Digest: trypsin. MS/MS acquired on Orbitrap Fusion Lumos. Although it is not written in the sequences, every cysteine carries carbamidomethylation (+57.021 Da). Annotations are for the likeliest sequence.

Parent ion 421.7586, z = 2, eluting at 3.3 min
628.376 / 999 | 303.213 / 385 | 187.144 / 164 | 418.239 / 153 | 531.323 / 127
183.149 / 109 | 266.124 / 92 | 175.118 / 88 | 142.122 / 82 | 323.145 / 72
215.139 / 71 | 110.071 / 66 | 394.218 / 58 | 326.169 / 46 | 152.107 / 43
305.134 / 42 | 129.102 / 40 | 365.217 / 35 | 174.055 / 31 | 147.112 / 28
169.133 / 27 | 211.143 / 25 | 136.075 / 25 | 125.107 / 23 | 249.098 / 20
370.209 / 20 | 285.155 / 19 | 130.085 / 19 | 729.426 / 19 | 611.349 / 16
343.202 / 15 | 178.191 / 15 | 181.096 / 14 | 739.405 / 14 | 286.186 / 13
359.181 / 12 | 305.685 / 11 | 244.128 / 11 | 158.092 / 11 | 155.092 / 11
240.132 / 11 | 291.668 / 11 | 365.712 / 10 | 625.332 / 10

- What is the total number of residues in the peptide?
  7 residues.

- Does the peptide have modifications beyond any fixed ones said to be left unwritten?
  No, none.

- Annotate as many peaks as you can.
  158.092: y1-NH3
175.118: y1
183.149: int. PI-CO
187.144: a2
211.143: int. PI
215.139: b2
244.128: int. DK
286.186: y2-NH3
303.213: y2
305.685: y5-H2O++
326.169: int. PID
365.217: y6++
418.239: y3
531.323: y4
611.349: y5-NH3
628.376: y5
729.426: y6

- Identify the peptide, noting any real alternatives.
  LTPIDKR
Probability correct: 99%

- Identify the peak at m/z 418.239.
  m/z 418.239 is y3: the last 3 residues (DKR), charge 1+.